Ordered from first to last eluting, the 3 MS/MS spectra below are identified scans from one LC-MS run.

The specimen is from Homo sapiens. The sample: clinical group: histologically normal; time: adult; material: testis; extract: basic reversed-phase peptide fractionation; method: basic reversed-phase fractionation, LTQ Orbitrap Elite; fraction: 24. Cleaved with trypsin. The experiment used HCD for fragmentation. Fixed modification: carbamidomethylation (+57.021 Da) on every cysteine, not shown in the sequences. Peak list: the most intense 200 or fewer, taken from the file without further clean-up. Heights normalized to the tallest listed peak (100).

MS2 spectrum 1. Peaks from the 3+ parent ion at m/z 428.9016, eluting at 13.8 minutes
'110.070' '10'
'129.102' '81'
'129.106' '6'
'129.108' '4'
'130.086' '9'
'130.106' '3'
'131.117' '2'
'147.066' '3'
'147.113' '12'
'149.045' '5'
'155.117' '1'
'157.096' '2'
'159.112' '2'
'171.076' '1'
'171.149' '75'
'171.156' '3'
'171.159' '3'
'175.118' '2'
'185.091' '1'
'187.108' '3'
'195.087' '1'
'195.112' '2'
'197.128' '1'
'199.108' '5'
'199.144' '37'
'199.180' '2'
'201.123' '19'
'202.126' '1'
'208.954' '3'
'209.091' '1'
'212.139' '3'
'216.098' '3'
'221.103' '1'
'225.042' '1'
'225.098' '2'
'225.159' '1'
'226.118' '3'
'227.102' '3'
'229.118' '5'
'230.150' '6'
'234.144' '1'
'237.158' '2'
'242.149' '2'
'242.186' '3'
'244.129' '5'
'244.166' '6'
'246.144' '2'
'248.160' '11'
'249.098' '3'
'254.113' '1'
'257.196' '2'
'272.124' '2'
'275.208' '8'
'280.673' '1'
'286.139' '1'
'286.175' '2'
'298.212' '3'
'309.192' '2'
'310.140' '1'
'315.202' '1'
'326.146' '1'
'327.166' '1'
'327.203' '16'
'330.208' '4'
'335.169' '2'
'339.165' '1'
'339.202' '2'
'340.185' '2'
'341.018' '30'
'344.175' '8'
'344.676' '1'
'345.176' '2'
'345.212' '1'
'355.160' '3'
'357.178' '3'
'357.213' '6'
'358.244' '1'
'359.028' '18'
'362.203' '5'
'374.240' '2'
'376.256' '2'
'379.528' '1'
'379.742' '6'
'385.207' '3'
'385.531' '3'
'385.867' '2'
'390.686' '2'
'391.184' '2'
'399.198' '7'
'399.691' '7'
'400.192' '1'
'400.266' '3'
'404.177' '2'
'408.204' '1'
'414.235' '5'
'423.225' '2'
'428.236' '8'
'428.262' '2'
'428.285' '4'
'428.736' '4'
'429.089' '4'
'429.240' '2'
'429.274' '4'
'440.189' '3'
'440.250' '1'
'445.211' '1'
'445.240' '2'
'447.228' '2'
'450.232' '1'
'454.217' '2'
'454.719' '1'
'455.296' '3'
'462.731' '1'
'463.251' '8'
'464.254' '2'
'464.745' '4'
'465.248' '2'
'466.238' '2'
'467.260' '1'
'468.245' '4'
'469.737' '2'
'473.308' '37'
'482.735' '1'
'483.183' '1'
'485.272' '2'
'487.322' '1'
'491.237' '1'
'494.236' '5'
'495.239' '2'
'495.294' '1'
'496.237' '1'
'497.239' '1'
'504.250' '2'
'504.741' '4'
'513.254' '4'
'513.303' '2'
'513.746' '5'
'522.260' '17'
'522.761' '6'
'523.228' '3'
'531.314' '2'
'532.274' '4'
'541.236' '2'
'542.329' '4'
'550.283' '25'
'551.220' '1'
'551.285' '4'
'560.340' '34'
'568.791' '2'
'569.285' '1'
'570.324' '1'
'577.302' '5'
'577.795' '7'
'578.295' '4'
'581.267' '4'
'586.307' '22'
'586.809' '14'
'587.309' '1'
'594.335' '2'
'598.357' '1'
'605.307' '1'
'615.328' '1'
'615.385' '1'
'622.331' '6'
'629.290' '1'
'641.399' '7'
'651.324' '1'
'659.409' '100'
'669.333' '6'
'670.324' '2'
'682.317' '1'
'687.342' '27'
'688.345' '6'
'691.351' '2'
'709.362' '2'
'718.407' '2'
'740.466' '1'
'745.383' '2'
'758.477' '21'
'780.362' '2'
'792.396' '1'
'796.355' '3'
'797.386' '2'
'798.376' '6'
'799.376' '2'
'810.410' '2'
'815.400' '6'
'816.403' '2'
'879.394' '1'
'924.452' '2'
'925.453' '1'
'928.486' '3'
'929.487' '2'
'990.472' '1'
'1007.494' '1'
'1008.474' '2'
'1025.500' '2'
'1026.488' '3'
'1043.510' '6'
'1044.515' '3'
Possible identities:
  IKDLQHSTNTK	99%
Matched intensity: 37%
Cleavages seen: 10 of 10
Order not shown by the fragments: none
Fragment matches: 110.070 [immonium H], 129.102 [y1-H2O], 130.086 [y1-NH3], 147.113 [y1], 225.159 [b2-NH3], 230.150 [y2-H2O], 242.186 [b2], 248.160 [y2], 326.146 [int HST], 335.169 [y6-H2O 2+], 339.202 [b3-H2O], 340.185 [b3-NH3], 344.175 [y6 2+], 344.676 [y6 2+ isotope], 357.178 [int DLQ], 357.213 [b3], 362.203 [y3], 399.198 [y7-H2O 2+], 399.691 [y7-NH3 2+], 400.192 [y7-NH3 2+ isotope], 404.177 [int STNT], 408.204 [y7 2+], 423.225 [p-NH3 3+], 440.189 [int HSTN], 445.240 [y4-H2O], 463.251 [y4], 464.254 [y4 isotope], 464.745 [y8 2+], 465.248 [y8 2+ isotope], 466.238 [int LQHS], 485.272 [int KDLQ], 494.236 [int DLQH], 495.239 [int DLQH isotope], 513.254 [y9-H2O 2+], 513.746 [y9-NH3 2+], 522.260 [y9 2+], 522.761 [y9 2+ isotope], 532.274 [y5-H2O], 550.283 [y5], 551.285 [y5 isotope], 577.302 [y10-H2O 2+], 577.795 [y10-NH3 2+], 578.295 [y10-NH3 2+ isotope], 586.307 [y10 2+], 586.809 [y10 2+ isotope], 587.309 [y10 2+ 2nd isotope], 598.357 [b5], 669.333 [y6-H2O], 687.342 [y6], 688.345 [y6 isotope], 797.386 [y7-H2O], 798.376 [y7-NH3], 799.376 [y7-NH3 isotope], 815.400 [y7], 816.403 [y7 isotope], 928.486 [y8], 929.487 [y8 isotope], 1025.500 [y9-H2O], 1026.488 [y9-NH3], 1043.510 [y9], 1044.515 [y9 isotope]

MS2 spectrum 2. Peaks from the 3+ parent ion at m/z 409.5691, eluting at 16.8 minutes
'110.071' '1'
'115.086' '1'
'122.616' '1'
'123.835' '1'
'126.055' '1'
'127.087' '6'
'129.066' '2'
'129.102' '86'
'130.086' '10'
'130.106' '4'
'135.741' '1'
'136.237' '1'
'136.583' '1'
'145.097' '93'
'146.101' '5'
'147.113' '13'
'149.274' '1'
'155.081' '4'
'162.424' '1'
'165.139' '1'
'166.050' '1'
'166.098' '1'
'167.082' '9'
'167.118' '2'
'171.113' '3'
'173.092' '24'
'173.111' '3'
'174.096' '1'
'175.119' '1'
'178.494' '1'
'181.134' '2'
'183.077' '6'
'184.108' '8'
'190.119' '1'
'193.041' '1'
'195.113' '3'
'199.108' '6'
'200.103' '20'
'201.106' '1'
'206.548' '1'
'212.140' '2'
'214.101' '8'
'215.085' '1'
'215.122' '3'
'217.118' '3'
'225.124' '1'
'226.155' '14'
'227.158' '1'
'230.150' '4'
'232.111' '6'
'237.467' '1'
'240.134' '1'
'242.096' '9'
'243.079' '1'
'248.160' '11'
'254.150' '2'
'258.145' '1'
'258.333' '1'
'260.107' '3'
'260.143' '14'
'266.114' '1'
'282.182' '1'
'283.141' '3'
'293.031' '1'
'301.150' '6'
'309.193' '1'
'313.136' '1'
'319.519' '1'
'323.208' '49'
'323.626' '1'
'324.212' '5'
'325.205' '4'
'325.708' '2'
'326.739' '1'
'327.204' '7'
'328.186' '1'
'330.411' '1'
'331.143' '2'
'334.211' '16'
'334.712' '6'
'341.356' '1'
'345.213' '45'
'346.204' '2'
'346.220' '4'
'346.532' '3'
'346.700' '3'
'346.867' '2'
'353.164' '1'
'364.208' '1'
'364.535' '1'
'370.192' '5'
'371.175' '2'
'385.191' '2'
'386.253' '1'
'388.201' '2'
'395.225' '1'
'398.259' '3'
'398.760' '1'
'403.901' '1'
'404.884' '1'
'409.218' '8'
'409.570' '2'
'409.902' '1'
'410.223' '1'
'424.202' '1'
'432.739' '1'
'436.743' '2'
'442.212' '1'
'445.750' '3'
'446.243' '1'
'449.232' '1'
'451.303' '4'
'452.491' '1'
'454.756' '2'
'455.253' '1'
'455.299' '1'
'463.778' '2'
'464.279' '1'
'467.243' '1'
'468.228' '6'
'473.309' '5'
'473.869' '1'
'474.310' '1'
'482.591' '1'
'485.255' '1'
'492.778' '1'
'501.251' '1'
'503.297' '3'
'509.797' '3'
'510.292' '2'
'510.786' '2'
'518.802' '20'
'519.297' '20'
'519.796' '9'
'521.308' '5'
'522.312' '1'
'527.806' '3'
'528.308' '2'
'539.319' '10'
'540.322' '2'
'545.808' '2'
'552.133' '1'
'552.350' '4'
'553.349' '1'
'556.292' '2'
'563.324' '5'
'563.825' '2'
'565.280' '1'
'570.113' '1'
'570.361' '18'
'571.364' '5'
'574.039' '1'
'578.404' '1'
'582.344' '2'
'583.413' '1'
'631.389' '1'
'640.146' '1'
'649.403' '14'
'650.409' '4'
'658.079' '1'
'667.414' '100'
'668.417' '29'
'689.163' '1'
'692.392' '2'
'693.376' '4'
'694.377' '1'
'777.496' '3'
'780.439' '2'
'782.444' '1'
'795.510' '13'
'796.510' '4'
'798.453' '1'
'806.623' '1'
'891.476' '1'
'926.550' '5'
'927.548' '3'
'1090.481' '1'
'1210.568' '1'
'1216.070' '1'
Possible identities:
  TAQMKPPKPTK	99%
Matched intensity: 80%
Cleavages seen: 10 of 10
Order not shown by the fragments: none
Fragment matches: 129.102 [y1-H2O], 130.086 [y1-NH3], 130.106 [y1-H2O isotope], 145.097 [a2], 146.101 [a2 isotope], 147.113 [y1], 155.081 [b2-H2O], 167.118 [int PP-CO], 171.113 [int PT-CO], 173.092 [b2], 173.111 [y3 2+], 174.096 [b2 isotope], 195.113 [int PP], 199.108 [int PT], 200.103 [int AQ], 201.106 [int AQ isotope], 226.155 [int KP], 227.158 [int KP isotope], 230.150 [y2-H2O], 232.111 [int QM-CO], 248.160 [y2], 260.107 [int QM], 260.143 [int MK], 283.141 [b3-H2O], 301.150 [b3], 323.208 [int KPP], 324.212 [int KPP isotope], 325.205 [y6-H2O 2+], 325.708 [y6-H2O 2+ isotope], 327.204 [y3-H2O], 328.186 [y3-NH3], 331.143 [int AQM], 334.211 [y6 2+], 334.712 [y6 2+ isotope], 345.213 [y3], 346.220 [y3 isotope], 388.201 [int QMK], 398.259 [y7 2+], 398.760 [y7 2+ isotope], 409.570 [p 3+], 409.902 [p 3+ isotope], 432.739 [b8-H2O 2+], 451.303 [int KPPK], 455.299 [y4-H2O], 463.778 [y8 2+], 464.279 [y8 2+ isotope], 473.309 [y4], 474.310 [y4 isotope], 485.255 [int QMKP], 518.802 [y9-H2O 2+], 519.297 [y9-NH3 2+], 519.796 [y9-NH3 2+ isotope], 521.308 [int PPKPT], 522.312 [int PPKPT isotope], 527.806 [y9 2+], 528.308 [y9 2+ isotope], 552.350 [y5-H2O], 553.349 [y5-H2O isotope], 563.324 [y10 2+], 563.825 [y10 2+ isotope], 570.361 [y5], 571.364 [y5 isotope], 649.403 [y6-H2O], 650.409 [y6-H2O isotope], 667.414 [y6], 668.417 [y6 isotope], 777.496 [y7-H2O], 795.510 [y7], 796.510 [y7 isotope], 926.550 [y8], 927.548 [y8 isotope]

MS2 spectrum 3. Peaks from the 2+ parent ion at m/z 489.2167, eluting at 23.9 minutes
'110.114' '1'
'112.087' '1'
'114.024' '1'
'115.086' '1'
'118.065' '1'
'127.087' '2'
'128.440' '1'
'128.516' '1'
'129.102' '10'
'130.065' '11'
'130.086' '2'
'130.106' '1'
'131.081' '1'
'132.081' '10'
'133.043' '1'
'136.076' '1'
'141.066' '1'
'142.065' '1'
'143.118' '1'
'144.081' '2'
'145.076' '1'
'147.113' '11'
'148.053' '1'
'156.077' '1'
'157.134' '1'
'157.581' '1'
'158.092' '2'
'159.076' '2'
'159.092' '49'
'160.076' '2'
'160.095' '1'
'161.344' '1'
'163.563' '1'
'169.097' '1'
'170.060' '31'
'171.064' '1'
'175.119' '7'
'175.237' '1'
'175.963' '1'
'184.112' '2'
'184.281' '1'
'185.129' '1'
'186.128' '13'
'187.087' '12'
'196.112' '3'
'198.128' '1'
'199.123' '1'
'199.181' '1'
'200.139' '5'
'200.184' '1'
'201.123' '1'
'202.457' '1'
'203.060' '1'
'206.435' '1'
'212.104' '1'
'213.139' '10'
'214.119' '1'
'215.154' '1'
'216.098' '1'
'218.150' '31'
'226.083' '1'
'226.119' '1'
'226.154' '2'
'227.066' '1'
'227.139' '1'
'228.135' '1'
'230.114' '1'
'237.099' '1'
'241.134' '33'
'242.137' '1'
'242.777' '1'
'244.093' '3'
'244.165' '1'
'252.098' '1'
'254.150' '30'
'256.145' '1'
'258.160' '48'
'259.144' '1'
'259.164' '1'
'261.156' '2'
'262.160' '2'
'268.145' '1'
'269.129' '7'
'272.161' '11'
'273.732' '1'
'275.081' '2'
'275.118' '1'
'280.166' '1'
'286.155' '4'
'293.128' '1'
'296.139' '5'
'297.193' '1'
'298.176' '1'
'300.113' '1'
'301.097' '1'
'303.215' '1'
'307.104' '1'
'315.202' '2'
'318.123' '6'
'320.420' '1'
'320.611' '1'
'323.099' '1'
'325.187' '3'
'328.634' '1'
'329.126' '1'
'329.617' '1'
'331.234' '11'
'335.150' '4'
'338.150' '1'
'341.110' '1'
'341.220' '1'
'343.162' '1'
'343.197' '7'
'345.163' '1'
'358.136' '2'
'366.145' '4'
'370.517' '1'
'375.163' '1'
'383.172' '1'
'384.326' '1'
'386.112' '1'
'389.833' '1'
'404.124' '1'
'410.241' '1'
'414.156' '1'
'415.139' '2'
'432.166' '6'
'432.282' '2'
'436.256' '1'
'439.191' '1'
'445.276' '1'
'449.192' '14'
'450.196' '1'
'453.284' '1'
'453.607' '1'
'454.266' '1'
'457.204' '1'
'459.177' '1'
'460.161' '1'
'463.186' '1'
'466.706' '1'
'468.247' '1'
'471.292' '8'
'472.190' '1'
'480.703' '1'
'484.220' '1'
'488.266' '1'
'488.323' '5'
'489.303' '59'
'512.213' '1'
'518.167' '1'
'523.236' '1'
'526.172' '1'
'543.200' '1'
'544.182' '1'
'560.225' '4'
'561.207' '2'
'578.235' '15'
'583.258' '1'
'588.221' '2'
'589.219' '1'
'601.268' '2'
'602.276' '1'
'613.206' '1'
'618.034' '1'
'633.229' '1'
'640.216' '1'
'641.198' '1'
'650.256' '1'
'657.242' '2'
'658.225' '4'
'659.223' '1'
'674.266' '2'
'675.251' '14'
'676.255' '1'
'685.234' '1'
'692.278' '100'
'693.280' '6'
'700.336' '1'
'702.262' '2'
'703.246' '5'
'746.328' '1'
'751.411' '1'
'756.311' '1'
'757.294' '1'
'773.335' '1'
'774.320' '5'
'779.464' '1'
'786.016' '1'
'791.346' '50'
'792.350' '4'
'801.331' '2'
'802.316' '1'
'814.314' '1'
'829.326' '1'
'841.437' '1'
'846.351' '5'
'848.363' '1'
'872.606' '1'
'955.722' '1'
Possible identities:
  WVNENCR	99%
Matched intensity: 45%
Cleavages seen: 6 of 6
Order not shown by the fragments: none
Fragment matches: 112.087 [immonium R-NH3], 133.043 [immonium C(cam)], 158.092 [y1-NH3], 159.092 [immonium W], 160.095 [immonium W isotope], 175.119 [y1], 214.119 [int VN], 216.098 [int NE-CO], 226.083 [int NE-H2O], 244.093 [int NE], 258.160 [a2], 259.164 [a2 isotope], 268.145 [b2-H2O], 275.081 [int NC], 286.155 [b2], 318.123 [y2-NH3], 335.150 [y2], 343.162 [int VNE], 358.136 [int NEN], 383.172 [b3-NH3], 386.112 [int ENC-H2O], 404.124 [int ENC], 432.166 [y3-NH3], 449.192 [y3], 450.196 [y3 isotope], 457.204 [int VNEN], 480.703 [p-NH3 2+], 512.213 [b4-NH3], 518.167 [int NENC], 560.225 [y4-H2O], 561.207 [y4-NH3], 578.235 [y4], 674.266 [y5-H2O], 675.251 [y5-NH3], 676.255 [y5-NH3 isotope], 692.278 [y5], 693.280 [y5 isotope], 773.335 [y6-H2O], 774.320 [y6-NH3], 791.346 [y6], 792.350 [y6 isotope]